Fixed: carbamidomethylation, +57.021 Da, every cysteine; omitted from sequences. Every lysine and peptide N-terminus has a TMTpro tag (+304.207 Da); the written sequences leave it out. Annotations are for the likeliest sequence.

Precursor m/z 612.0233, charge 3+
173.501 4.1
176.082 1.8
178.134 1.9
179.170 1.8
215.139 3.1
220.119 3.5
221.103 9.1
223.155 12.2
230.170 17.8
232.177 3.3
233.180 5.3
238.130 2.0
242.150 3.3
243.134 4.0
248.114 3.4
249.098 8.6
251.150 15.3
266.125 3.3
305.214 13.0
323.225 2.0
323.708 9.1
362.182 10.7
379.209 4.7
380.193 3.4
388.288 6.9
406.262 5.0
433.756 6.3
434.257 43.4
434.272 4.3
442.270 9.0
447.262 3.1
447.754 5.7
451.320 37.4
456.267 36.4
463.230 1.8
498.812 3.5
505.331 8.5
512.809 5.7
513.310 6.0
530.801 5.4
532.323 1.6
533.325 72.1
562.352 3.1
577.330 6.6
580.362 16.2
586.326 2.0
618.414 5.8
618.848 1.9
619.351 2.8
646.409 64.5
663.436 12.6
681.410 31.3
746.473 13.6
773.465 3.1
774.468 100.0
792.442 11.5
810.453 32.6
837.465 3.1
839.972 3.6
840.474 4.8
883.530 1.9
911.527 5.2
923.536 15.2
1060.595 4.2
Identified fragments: {"451.320": "y(1)", "580.362": "y(2)", "681.410": "y(3)", "810.453": "y(4)", "923.536": "y(5)", "1060.595": "y(6)", "530.801": "y(6)^2+", "434.257": "b(1)", "533.325": "b(2)", "646.409": "b(3)", "774.468": "b(4)", "911.527": "b(5)", "456.267": "b(5)^2+", "512.809": "b(6)^2+", "577.330": "b(7)^2+", "562.352": "y(2)-H2O", "792.442": "y(4)-H2O", "447.262": "b(5)-H2O^2+", "447.754": "b(5)-NH3^2+", "618.848": "b(8)-H2O^2+", "406.262": "a(1)", "505.331": "a(2)", "618.414": "a(3)", "746.473": "a(4)", "883.530": "a(5)", "215.139": "LE-CO internal", "223.155": "HL-CO internal", "238.130": "QH-CO internal", "242.150": "LQ internal", "243.134": "LE internal", "251.150": "HL internal", "266.125": "QH internal", "362.182": "HLE-H2O internal", "379.209": "LQH internal", "380.193": "HLE internal", "305.214": "whole tag", "513.310": "b(6)^2+ 13C", "619.351": "b(8)-H2O^2+ 13C"}
Proposed peptides:
1. EVLQHLETEK - almost certain, 99%
PTMs: only the fixed ones
Formula: C69[13C]14H138N16[15N]4O25
Monoisotopic mass: 1833.0493 Da
Error: -0.7 ppm
Bond coverage: 9 of 9
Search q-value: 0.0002
Protein: Geranylgeranyl transferase type-2 subunit alpha (Rabggta, Q08602)
Precursor neutral mass: 1833.048 Da
Stretches of unproven order: none

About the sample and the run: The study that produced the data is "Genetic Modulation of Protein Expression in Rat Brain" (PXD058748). Sample: Rattus norvegicus. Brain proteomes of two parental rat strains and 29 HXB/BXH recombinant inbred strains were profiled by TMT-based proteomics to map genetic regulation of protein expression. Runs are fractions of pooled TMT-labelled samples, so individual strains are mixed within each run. The sample: material: whole brain. The digestion used trypsin. Note that the data were acquired on Orbitrap Fusion with HCD fragmentation.